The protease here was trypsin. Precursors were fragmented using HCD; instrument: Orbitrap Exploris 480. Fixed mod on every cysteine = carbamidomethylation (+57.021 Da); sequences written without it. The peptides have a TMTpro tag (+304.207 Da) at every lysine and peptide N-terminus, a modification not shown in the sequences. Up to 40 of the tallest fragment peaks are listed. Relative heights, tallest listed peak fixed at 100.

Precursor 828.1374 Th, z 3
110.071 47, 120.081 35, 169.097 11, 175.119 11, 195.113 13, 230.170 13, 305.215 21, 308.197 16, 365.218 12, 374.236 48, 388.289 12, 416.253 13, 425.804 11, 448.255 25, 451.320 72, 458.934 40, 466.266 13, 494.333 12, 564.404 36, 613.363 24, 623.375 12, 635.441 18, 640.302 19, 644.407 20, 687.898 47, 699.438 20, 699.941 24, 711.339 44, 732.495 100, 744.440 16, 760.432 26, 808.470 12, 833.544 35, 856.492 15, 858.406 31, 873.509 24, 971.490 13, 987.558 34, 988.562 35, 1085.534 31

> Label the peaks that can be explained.
451.320: y(1)
564.404: y(2)
635.441: y(3)
732.495: y(4)
833.544: y(5)
699.438: y(11)++
640.302: b(3)
711.339: b(4)
858.406: b(5)
971.490: b(6)
1085.534: b(7)
613.363: b(4)-H3PO4
760.432: b(5)-H3PO4
873.509: b(6)-H3PO4
987.558: b(7)-H3PO4
169.097: internal PA
195.113: internal PP
308.197: internal PPI
365.218: internal PPIG
466.266: internal PPIGT
120.081: imm. F
305.215: cleaved tag
699.941: y(11)++ iso1
988.562: b(7)-H3PO4 iso1

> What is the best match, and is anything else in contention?
S(ph)PAAFINPPIGTVTPALK
Match confidence: very high

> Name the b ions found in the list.
b3, b4, b5, b6 and b7.